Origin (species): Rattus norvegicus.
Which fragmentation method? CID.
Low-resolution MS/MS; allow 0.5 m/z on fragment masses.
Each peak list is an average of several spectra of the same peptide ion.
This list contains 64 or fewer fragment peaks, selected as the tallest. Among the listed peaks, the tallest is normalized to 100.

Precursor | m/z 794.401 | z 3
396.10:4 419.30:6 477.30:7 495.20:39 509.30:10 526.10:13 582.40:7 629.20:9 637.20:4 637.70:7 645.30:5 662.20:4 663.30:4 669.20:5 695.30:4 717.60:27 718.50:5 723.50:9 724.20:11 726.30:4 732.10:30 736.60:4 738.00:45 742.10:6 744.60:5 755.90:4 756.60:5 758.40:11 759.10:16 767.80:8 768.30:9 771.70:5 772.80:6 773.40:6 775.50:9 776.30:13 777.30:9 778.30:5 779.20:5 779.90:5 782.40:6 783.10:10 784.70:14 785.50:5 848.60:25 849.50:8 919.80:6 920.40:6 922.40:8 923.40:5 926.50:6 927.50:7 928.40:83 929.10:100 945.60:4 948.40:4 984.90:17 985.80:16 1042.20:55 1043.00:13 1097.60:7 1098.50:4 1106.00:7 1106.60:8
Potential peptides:
#1 GLQNLC[Carbamidomethyl]VYC[Carbamidomethyl]THILNLYFPR (0.99)
PTMs: carbamidomethylation on C6 and carbamidomethylation on C9
Chemical formula: C108H165N29O28S2
Monoisotopic mass: 2380.1820 Da
Explained intensity: 40%
Order not shown by the fragments: V7-Y8, C9-I12, L13-L15, F17-R19
Fragment matches: 419.30 y3, 509.30 b5-NH3, 526.10 b5, 582.40 y4, 717.60 y11^2, 738.00 y17^3, 768.30 b7-NH3, 775.50 y18^3, 848.60 y13^2, 922.40 y7, 923.40 y7+i, 928.40 y14^2, 948.40 b8, 984.90 y15^2, 1042.20 y16^2, 1106.00 y17^2